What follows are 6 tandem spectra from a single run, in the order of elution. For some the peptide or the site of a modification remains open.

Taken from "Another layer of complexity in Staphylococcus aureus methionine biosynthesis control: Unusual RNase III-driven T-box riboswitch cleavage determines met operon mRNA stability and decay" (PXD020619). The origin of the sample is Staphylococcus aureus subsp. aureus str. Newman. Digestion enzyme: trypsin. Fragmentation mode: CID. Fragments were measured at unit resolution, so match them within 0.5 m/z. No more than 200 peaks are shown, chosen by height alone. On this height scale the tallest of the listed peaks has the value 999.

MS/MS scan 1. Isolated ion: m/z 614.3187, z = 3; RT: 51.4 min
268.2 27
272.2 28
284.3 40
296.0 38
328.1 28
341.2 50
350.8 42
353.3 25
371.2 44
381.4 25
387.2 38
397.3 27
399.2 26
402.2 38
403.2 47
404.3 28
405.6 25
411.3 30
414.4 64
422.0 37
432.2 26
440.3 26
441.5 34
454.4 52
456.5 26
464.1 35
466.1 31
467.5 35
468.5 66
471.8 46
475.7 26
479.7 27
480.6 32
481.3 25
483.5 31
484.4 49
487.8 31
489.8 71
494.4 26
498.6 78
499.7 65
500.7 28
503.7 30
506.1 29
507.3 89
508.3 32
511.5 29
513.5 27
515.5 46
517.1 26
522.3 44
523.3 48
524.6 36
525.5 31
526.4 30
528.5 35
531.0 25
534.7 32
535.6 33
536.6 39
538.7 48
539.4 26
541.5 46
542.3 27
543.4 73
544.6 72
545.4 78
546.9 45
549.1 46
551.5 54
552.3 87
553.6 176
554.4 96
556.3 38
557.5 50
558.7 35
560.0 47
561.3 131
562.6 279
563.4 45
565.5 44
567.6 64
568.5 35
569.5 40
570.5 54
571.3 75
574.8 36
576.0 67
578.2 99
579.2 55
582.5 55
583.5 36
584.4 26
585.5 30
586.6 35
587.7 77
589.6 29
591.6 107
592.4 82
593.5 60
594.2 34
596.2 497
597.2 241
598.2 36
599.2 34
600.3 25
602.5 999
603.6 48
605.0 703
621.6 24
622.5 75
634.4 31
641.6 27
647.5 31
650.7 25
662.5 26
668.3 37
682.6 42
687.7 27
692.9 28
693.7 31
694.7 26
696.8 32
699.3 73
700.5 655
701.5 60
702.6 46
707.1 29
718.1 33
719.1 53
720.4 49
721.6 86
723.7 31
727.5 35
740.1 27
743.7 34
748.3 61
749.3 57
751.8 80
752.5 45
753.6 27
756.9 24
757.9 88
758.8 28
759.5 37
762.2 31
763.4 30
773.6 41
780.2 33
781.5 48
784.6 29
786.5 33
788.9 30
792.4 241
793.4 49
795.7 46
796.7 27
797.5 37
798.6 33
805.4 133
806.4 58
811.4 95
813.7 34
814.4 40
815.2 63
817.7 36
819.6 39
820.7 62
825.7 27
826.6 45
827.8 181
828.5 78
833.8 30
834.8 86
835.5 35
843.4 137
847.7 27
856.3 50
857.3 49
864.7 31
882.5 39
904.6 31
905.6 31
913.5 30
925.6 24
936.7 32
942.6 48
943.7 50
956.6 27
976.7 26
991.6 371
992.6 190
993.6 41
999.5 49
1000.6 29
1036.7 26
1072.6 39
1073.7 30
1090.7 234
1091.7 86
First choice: QEFK(+8)QETNQPTVTFK(+8)
Chance of being right: 0.99
Species: Staphylococcus aureus
Ions assigned: 700.5 y6, 792.4 y13(2+), 811.4 y7-17, 507.3 b8(2+), 834.8 b14-18(2+), 701.5 y6 13C

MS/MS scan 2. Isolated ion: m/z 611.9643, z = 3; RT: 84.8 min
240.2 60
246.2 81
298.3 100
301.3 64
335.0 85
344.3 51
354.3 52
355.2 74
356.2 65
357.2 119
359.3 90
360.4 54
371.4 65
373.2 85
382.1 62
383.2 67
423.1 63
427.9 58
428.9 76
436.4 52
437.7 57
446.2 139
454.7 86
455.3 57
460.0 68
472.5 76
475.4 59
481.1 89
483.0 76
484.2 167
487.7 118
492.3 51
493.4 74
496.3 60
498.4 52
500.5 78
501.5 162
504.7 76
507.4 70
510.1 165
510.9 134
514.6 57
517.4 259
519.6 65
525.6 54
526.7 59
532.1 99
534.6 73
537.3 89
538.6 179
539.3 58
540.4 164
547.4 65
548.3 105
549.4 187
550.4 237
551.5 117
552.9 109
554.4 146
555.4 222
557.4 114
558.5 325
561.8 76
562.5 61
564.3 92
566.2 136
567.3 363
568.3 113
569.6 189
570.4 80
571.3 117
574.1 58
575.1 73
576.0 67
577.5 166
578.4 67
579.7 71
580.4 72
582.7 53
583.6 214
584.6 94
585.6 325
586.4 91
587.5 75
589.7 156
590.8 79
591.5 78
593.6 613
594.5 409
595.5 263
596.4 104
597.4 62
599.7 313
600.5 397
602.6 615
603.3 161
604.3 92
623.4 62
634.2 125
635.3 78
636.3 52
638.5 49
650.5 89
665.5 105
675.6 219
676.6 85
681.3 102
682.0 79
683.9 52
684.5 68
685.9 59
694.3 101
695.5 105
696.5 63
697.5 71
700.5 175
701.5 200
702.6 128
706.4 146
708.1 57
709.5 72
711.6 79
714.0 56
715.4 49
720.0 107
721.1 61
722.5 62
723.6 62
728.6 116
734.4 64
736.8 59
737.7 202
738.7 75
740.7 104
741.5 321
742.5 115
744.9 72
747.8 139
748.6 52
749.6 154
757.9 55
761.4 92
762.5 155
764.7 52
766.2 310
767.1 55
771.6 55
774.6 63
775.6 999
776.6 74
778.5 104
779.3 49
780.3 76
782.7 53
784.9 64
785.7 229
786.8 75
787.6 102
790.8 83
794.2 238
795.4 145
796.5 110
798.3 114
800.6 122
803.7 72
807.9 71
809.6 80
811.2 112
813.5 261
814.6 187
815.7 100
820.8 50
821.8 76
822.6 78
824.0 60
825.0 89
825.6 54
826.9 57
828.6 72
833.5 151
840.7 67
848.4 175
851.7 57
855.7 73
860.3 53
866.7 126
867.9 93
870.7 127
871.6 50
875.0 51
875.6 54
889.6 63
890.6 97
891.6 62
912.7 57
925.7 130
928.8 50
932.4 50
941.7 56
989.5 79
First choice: IFTNTANAMEGVTDDVK(+8)
Chance of being right: 0.65
Other possibilities: none of these (confidence 0.35)
Ions assigned: 593.6 y11(2+), 585.6 y5, 741.5 y7, 484.2 y4, 501.5 y9(2+), 833.5 b8, 742.5 y7 13C, 787.6 y15(2+), 586.4 y5 13C

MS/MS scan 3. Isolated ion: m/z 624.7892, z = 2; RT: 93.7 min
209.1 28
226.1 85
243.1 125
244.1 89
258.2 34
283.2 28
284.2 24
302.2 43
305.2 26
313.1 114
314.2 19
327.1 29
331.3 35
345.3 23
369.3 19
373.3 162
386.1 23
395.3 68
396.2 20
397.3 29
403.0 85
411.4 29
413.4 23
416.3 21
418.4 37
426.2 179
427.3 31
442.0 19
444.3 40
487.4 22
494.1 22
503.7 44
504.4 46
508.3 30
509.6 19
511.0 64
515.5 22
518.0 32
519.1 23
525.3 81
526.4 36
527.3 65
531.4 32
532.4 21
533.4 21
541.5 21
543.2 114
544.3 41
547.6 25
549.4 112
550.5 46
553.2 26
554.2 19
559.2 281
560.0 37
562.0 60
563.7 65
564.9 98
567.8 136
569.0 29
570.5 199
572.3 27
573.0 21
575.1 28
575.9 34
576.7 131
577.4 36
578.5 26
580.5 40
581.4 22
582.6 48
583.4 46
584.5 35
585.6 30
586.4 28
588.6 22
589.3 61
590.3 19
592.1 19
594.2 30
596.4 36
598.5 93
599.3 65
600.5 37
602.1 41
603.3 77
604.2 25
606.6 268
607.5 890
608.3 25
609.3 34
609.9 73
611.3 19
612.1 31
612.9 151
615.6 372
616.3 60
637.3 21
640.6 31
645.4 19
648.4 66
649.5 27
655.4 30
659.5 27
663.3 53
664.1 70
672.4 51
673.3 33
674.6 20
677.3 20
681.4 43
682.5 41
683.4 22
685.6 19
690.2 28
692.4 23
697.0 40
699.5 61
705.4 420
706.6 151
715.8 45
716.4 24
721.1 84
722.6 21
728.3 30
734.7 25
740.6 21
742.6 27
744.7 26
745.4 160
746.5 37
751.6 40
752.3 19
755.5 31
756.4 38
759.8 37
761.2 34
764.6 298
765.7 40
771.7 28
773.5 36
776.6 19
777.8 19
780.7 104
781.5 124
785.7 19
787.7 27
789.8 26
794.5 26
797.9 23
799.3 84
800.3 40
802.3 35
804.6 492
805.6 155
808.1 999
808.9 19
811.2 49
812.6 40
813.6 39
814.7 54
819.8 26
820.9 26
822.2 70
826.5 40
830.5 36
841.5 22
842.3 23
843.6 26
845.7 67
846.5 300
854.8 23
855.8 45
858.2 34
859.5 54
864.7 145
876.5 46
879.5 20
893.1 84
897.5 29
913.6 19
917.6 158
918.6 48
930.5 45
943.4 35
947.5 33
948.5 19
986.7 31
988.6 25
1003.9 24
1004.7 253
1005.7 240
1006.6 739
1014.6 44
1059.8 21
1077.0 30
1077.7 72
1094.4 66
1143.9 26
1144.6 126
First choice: NQC(cam)TWWAFK(+8)
Chance of being right: 0.99
Species: Staphylococcus aureus
Ions assigned: 1006.6 y7, 615.6 prec-18(2+), 846.5 y6, 559.2 y4, 373.3 y3, 745.4 y5, 567.8 y8(2+), 243.1 b2, 226.1 b2-17, 403.0 b3, 302.2 y2, 746.5 y5 13C, 560.0 y4 13C, 947.5 b7, 690.2 b5, 386.1 b3-17, 948.5 b7 13C

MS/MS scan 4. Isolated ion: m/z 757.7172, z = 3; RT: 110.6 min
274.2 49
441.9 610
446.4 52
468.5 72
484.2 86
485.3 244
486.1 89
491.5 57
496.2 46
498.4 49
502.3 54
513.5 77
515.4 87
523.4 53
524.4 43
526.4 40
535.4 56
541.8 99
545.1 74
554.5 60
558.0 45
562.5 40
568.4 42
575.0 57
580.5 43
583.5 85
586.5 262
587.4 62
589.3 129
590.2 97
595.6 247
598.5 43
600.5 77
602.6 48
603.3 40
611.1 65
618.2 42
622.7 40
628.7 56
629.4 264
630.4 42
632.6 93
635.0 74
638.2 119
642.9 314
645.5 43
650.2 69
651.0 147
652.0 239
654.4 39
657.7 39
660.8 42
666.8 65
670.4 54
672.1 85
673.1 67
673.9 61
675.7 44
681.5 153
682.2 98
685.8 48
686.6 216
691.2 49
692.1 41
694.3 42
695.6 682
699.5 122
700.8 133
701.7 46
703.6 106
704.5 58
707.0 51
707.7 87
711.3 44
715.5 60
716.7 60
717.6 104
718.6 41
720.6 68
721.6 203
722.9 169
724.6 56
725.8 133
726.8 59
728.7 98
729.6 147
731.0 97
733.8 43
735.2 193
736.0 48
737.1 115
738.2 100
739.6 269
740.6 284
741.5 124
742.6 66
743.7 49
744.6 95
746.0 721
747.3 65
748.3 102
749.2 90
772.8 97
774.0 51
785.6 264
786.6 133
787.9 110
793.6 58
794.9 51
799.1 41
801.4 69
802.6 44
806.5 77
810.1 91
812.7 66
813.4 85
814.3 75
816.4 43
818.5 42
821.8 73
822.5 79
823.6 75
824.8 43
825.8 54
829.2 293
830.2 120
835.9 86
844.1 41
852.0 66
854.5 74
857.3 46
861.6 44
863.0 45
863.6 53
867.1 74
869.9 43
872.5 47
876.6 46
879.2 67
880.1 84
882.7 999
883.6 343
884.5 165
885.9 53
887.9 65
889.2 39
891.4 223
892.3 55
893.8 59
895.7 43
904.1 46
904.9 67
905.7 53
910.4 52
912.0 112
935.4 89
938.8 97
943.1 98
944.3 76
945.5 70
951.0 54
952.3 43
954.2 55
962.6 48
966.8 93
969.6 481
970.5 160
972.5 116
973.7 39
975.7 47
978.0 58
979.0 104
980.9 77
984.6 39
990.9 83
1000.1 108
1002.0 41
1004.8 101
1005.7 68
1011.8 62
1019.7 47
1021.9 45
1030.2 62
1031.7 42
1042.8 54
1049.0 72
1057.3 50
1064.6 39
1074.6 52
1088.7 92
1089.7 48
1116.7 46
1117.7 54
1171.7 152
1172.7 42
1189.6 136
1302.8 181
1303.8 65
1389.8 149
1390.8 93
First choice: (+26)-VFNREEGDDTLSPGVNQLVR
Chance of being right: 0.65
Other possibilities: none of these (confidence 0.35)
Ions assigned: 882.7 y8, 695.6 b12(2+), 441.9 y8(2+), 969.6 y9, 883.6 y8 13C, 642.9 b11-18(2+), 785.6 y7, 629.4 y5, 595.6 b10(2+), 652.0 b11(2+), 686.6 b12-18(2+), 1302.8 b11, 970.5 y9 13C, 1389.8 b12, 1189.6 b10, 786.6 y7 13C, 728.7 y6, 943.1 y17(2+) or b17(2+), 772.8 b14(2+), 1390.8 b12 13C, 1088.7 b9, 707.7 y13(2+), 515.4 y4, 801.4 b6, 1303.8 b11 13C, 1089.7 b9 13C, 802.6 b6 13C, 630.4 y5 13C

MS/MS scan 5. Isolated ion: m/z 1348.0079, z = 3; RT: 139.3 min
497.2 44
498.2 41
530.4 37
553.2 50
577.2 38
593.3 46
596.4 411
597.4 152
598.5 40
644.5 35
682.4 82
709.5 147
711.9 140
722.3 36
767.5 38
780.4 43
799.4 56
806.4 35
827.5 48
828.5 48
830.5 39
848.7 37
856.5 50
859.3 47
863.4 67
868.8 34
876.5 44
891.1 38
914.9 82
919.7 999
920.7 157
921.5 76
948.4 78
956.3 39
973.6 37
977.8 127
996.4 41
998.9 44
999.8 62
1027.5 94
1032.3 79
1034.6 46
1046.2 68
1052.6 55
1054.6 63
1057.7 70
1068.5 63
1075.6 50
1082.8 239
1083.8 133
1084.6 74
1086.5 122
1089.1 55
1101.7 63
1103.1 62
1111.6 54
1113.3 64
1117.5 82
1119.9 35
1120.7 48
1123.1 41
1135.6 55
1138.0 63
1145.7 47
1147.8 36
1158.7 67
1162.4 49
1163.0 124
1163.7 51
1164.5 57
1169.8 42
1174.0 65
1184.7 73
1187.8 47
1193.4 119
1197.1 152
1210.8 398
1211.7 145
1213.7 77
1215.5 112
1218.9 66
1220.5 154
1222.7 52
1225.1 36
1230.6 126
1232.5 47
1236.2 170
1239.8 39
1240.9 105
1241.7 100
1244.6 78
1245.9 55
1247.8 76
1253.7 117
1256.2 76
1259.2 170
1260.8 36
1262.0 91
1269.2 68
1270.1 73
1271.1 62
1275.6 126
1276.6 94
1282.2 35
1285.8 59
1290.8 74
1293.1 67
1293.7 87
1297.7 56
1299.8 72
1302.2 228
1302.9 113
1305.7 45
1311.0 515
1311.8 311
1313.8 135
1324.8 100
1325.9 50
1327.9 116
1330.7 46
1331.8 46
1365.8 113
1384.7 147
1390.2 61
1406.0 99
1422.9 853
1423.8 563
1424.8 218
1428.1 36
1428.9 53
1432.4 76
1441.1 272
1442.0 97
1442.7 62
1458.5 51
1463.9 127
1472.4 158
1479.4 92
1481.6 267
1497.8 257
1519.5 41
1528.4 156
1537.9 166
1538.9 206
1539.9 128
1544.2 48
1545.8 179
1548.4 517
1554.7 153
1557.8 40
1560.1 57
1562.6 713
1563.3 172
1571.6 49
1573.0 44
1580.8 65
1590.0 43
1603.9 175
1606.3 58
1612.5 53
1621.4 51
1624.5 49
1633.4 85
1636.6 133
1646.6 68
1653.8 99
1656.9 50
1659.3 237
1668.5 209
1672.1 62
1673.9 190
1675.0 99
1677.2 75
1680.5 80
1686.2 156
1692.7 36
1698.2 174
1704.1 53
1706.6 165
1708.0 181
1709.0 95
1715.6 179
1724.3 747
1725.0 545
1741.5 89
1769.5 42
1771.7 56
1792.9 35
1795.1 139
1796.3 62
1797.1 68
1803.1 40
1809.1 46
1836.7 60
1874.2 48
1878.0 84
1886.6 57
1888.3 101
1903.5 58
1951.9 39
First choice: LSTNEQFQTLITSGHSEFNLSGLDPDQYPLLPQVSR(+10)
Chance of being right: 0.90
Ions assigned: 919.7 y8, 1422.9 y12, 1562.6 b28(2+), 1423.8 y12 13C, 1311.0 b24(2+), 596.4 y5, 1210.8 y10, 1441.1 y26(2+), 1082.8 y9, 1538.9 y28-18(2+), 1708.0 y15, 1537.9 y13, 920.7 y8 13C, 597.4 y5 13C, 709.5 y6, 1211.7 y10 13C, 1795.1 y16, 1083.8 y9 13C, 1463.9 b13, 1193.4 y21(2+), 1709.0 y15 13C, 1262.0 y22(2+)

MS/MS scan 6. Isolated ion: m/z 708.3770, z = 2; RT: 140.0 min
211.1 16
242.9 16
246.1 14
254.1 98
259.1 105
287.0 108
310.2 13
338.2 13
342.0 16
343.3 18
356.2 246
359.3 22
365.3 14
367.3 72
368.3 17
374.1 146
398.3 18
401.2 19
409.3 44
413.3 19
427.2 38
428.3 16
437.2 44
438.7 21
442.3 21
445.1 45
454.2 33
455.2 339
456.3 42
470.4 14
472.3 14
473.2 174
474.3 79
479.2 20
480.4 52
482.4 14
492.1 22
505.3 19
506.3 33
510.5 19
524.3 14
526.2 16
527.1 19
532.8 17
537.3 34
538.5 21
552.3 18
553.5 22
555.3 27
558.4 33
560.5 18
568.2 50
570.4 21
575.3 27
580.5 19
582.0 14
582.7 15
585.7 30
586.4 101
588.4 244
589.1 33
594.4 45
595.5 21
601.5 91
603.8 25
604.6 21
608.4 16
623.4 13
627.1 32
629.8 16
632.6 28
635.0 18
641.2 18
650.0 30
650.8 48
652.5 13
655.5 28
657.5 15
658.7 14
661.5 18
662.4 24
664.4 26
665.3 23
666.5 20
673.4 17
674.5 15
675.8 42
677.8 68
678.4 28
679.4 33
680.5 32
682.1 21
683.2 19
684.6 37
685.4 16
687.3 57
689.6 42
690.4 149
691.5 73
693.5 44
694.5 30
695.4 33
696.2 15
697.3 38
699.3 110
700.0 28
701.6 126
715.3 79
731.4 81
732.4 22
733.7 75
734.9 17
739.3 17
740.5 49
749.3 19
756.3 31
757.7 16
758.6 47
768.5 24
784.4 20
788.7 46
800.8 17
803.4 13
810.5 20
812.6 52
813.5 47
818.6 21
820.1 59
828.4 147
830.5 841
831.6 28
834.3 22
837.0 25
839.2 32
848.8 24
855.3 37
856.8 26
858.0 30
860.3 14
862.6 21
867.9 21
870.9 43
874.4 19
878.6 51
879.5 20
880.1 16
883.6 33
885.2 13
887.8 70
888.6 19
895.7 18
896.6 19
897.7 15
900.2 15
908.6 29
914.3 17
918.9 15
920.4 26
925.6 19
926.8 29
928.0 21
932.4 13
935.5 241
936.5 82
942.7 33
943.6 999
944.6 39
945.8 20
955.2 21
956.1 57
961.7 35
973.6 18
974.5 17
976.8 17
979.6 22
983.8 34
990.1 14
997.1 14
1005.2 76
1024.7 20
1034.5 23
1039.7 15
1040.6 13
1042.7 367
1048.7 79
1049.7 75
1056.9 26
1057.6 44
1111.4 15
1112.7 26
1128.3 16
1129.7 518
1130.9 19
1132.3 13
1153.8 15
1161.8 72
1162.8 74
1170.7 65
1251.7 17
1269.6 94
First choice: (+26)-EMSVLELNDLVK
Chance of being right: 0.85
Other possibilities: none of these (confidence 0.15)
Species: Staphylococcus aureus
Ions assigned: 943.6 y8, 830.5 y7, 1129.7 y10, 1042.7 y9, 455.2 b4-18, 356.2 b3-18, 588.4 y5, 473.2 b4, 828.4 b7, 374.1 b3, 701.6 y6, 699.3 prec-18(2+), 287.0 b2, 259.1 a2, 586.4 b5, 1269.6 b11, 715.3 b6, 474.3 y4, 1170.7 b10, 568.2 b5-18, 944.6 y8 13C, 697.3 b6-18, 831.6 y7 13C, 359.3 y3, 810.5 b7-18, 1130.9 y10 13C